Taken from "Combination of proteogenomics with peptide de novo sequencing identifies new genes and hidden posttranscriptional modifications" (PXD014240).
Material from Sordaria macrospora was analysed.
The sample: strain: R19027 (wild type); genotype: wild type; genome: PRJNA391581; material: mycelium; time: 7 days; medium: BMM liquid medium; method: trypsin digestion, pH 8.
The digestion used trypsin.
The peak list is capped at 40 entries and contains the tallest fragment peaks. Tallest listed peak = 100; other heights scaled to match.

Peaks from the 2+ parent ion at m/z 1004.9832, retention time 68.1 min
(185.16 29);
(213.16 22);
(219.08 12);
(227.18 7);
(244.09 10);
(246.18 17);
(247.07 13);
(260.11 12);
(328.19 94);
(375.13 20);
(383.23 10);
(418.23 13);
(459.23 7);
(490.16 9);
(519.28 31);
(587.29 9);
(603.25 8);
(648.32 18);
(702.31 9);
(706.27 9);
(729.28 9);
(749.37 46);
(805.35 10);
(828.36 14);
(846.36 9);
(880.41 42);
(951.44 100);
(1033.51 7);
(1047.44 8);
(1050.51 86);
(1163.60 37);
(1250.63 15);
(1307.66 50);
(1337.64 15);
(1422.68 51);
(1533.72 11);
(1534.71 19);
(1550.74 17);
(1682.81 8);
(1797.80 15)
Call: VLDMQDGSIVAMTETGDVK
Confidence: very strong
Elemental formula: C83H141N21O32S2 | Share of listed intensity explained: 85% | Bond coverage: 15 of 18 | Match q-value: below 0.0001 | Protein's organism: Sordaria macrospora | Residues whose order the peaks leave open: V1-L2, G16-D17, V18-K19
Peak annotations:
(185.16 29) (a2);
(213.16 22) (b2);
(219.08 12) (int. DM-CO);
(227.18 7) (unassigned);
(244.09 10) (int. QD);
(246.18 17) (y2);
(247.07 13) (int. DM);
(260.11 12) (int. MQ);
(328.19 94) (b3);
(375.13 20) (int. DMQ);
(383.23 10) (unassigned);
(418.23 13) (y4);
(459.23 7) (b4);
(490.16 9) (int. DMQD);
(519.28 31) (y5);
(587.29 9) (b5);
(603.25 8) (unassigned);
(648.32 18) (y6);
(702.31 9) (b6);
(706.27 9) (unassigned);
(729.28 9) (unassigned);
(749.37 46) (y7);
(805.35 10) (unassigned);
(828.36 14) (b8-H2O);
(846.36 9) (b8);
(880.41 42) (y8);
(951.44 100) (y9);
(1033.51 7) (unassigned);
(1047.44 8) (unassigned);
(1050.51 86) (y10);
(1163.60 37) (y11);
(1250.63 15) (y12);
(1307.66 50) (y13);
(1337.64 15) (unassigned);
(1422.68 51) (y14);
(1533.72 11) (unassigned);
(1534.71 19) (unassigned);
(1550.74 17) (y15);
(1682.81 8) (unassigned);
(1797.80 15) (unassigned)